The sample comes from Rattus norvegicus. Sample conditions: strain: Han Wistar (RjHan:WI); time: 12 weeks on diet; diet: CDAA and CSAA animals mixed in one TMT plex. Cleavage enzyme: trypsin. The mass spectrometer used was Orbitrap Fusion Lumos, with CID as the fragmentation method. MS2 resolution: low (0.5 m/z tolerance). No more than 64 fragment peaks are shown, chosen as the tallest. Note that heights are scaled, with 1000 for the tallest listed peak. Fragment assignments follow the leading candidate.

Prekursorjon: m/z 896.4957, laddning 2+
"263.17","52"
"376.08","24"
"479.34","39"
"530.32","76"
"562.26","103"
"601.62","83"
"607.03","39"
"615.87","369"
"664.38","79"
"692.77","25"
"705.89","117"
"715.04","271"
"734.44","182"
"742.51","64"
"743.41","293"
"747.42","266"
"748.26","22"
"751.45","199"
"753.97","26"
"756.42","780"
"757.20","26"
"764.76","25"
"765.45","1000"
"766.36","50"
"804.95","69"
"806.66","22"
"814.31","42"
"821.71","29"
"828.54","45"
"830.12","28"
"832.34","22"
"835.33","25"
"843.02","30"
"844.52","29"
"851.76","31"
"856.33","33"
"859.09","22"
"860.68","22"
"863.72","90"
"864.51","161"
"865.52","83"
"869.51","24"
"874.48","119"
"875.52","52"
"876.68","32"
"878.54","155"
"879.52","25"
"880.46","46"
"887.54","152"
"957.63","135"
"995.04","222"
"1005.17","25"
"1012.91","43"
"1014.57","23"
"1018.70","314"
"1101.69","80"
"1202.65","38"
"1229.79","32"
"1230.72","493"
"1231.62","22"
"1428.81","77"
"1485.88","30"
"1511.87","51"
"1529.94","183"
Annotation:
263.17  y2
562.26  y5
615.87  b7^2
705.89  b9-H2O^2
715.04  b9^2
756.42  b10-H2O^2
765.45  b10^2
828.54  b3
835.33  y8
887.54  prec-H2O^2
957.63  b4
1014.57  b5
1101.69  b6
1230.72  b7
1231.62  b7 13C
1428.81  b9
1511.87  b10-H2O
1529.94  b10
Likeliest peptide: (tmt)-QK(tmt)IEGSEPTTPF (99%)
Modified residues: a TMT 6/10/11-plex tag on the N-terminus and a TMT 6/10/11-plex tag on K2
Mass error: -2.9 ppm
Share of listed intensity explained: 54%
Measured neutral mass: 1790.977 Da
Termini: one end was not made by the enzyme
Stretches of unproven order: Q1-I3, P8-T9, P11-F12